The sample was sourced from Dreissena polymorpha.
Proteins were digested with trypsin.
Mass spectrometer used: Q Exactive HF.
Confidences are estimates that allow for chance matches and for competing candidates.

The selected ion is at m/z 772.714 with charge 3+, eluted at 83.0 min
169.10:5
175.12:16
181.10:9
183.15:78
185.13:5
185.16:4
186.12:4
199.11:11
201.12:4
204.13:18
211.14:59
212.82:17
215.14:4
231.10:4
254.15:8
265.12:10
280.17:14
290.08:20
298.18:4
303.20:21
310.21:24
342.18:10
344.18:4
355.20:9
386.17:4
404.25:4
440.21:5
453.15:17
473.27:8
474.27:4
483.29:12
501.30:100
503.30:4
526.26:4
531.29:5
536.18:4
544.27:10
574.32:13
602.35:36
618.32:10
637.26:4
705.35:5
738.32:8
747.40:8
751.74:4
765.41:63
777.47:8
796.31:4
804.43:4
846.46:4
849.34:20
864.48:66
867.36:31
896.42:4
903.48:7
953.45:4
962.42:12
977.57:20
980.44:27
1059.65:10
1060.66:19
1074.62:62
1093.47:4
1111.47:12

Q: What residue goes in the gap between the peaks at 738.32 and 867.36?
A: The match is glutamate (E): gap 129.04, residue mass 129.04.

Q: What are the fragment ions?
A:
204.13	y(2) +GK
303.20	y(3) +V
404.25	y(4) +T
501.30	y(5) +P
602.35	y(6) +T
765.41	y(7) +Y
864.48	y(8) +V
977.57	y(9) +I
1074.62	y(10) +P
185.13	b(2) +AL
637.26	b(5) +C(cam)EY
738.32	b(6) +T
867.36	b(7) +E
980.44	b(8) +L
1111.47	b(9) +M
186.12	y(2)-H2O
483.29	y(5)-H2O
747.40	y(7)-H2O
849.34	b(7)-H2O
962.42	b(8)-H2O
1093.47	b(9)-H2O
181.10	int TP-H2O
183.15	int PI-CO
199.11	int TP
201.12	int TV
211.14	int PI
231.10	int TE
265.12	int YT
280.17	int PTV-H2O
290.08	int C(cam)E
298.18	int PTV
310.21	int PIV
342.18	int MPI
355.20	int PTVG
453.15	int C(cam)EY
473.27	int PIVY
574.32	int PIVYT

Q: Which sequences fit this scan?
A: ALC(cam)EYTELMMPIVYTPTVGK
Confidence: 0.99
Close rivals: -

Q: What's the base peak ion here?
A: Peak m/z 501.30 -> y(5): the last 5 residues (PTVGK), charge 1+.

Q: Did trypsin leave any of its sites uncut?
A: No missed sites.

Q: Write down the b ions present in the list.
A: b2, b5, b6, b7, b8 and b9.

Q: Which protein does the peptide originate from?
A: Malic enzyme N-terminal domain-containing protein (DPMN_050876, A0A9D4CID9), residues 52 to 71.